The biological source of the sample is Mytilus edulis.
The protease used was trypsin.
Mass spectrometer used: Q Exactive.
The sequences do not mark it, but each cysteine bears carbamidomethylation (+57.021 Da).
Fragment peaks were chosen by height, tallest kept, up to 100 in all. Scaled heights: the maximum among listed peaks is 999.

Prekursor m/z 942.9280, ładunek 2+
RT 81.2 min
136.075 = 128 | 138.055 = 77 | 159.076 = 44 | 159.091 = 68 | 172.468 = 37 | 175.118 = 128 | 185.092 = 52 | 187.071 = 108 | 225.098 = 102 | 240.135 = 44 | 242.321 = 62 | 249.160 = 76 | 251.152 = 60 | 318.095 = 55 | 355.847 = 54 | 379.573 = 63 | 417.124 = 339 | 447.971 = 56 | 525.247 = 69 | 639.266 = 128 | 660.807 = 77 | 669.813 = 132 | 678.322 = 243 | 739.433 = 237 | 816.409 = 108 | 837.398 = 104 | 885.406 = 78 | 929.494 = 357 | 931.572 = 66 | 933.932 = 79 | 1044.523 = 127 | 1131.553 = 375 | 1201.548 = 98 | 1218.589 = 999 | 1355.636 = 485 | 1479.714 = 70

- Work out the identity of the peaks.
  175.118 = y1; 816.409 = y6; 929.494 = y7; 1044.523 = y8; 1131.553 = y9; 1218.589 = y10; 1355.636 = y11; 678.322 = y11^2; 885.406 = y15^2; 187.071 = b2; 417.124 = b4; 1201.548 = y10-NH3; 669.813 = y11-NH3^2; 159.076 = a2; 225.098 = internal-HS; 251.152 = internal-IH; 159.091 = imm(W)

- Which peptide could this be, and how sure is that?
  DADDIHSSDINWQNVR (confidence 0.99)

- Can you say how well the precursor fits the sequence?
  The m/z calculates to 942.9272, so the error is +0.9 ppm.

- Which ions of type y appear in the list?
  y1, y6, y7, y8, y9, y10, y11 and y15.